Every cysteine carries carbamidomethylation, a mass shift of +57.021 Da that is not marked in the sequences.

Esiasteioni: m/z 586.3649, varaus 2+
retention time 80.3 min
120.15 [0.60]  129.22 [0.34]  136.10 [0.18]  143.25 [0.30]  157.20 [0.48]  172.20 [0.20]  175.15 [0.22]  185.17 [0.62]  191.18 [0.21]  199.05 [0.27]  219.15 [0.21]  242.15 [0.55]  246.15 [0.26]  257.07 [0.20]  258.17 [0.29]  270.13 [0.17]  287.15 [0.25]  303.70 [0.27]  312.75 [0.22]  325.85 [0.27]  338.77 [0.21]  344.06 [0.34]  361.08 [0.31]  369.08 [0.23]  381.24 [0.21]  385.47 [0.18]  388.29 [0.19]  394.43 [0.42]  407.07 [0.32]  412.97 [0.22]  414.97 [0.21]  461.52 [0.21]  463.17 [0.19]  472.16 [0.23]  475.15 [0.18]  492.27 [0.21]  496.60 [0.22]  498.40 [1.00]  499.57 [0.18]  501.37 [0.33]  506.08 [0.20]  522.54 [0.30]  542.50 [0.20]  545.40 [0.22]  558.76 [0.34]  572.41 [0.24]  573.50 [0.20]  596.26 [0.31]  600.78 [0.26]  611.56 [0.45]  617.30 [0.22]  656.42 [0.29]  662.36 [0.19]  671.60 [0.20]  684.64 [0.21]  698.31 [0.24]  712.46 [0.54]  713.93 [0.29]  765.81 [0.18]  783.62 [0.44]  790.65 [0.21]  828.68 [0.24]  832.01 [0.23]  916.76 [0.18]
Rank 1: LAGFATIPLIR
Match probability: 0.99
Mods: none; Elemental formula: C56H94N14O13; Stretches of unproven order: L1-A2, P8-I10
Ion assignments: immonium F (120.15), a2 (157.20), y1 (175.15), b2 (185.17), b3 (242.15), y4 (498.40), y4 M+1 (499.57), y5 (611.56), b7-H2O (656.42), y6 (712.46), y7 (783.62)

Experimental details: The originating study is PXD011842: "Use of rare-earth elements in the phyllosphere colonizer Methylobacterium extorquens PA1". Taxon: Methylorubrum extorquens PA1. Sample details: strain: PA1; material: bacterial cells. Protease: trypsin. Measured on Orbitrap Fusion (HCD). Fragment masses are of low resolution, good to about 0.5 m/z.